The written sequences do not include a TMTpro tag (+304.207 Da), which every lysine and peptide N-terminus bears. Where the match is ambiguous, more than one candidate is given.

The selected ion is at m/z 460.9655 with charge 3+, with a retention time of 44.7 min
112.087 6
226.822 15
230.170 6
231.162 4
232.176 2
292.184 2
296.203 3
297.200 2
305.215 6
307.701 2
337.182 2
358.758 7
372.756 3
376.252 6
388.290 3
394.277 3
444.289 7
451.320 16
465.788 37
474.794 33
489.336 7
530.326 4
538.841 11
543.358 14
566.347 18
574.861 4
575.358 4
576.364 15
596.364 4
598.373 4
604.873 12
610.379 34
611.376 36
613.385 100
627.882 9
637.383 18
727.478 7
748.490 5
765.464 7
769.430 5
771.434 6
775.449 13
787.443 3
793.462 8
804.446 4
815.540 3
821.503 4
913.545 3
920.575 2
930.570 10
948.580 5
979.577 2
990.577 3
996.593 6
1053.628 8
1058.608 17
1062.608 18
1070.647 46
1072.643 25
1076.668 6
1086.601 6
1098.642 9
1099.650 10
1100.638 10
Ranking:
- RVALADK: 0.98
Mods: only the fixed ones
Elemental formula: C49[13C]14H111N13[15N]4O16
Monoisotopic mass: 1379.8746 Da
Intensity explained: 22%
Fragment assignments:
112.087: Imm-R-NH3
231.162: b1++
305.215: tag ion
307.701: b3-NH3++
372.756: b4++
451.320: y1
465.788: b6++
543.358: b2-NH3
566.347: y2
637.383: y3
727.478: b4-NH3
815.540: b5
821.503: y5
913.545: b6-NH3
920.575: y6
930.570: b6

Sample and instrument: enzyme=trypsin. Instrument of acquisition: Orbitrap Fusion Lumos.